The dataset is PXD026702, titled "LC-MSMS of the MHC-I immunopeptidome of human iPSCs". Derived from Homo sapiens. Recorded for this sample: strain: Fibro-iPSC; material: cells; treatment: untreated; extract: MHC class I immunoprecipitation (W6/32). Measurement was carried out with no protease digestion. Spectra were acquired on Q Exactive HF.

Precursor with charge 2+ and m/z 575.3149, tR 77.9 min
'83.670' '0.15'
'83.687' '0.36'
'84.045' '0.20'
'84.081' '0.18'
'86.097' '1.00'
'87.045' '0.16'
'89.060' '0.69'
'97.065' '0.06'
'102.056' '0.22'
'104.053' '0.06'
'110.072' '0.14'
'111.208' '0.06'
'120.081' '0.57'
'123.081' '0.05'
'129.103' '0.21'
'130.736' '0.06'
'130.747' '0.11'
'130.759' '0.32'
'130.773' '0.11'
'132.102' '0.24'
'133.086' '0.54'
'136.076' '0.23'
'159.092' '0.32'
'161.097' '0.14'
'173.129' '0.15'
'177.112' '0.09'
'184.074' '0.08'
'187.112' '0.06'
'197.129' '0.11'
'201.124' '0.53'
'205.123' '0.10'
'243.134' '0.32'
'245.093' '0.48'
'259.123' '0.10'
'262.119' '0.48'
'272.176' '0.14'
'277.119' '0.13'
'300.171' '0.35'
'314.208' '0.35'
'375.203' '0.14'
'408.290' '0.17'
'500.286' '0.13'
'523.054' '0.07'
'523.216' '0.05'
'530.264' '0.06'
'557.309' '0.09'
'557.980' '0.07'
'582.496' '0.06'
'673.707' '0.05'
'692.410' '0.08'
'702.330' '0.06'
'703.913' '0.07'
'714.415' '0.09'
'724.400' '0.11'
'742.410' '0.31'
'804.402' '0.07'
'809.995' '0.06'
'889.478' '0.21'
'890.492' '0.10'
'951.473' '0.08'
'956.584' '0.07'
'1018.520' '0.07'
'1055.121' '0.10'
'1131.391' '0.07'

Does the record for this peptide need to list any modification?
No reportable modification.

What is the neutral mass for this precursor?
The expression (m/z − 1.00728) × 2 evaluates to 1148.615 Da.

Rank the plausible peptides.
VTIWELFEL
Probability correct: 98%

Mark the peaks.
84.045 imm(E-H2O), 86.097 imm(L/I), 102.056 imm(E), 120.081 imm(F), 132.102 y1, 159.092 imm(W), 173.129 a2, 201.124 b2, 243.134 y2-H2O, 314.208 b3, 500.286 b4, 530.264 internal-TIWE, 714.415 a6, 724.400 b6-H2O, 742.410 b6, 889.478 b7, 1018.520 b8

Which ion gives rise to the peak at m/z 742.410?
It is b6 at m/z 742.410: the first 6 residues (VTIWEL), charge 1+.

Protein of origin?
Serine/threonine-protein kinase LMTK1 (AATK, Q6ZMQ8), residues 325 to 333.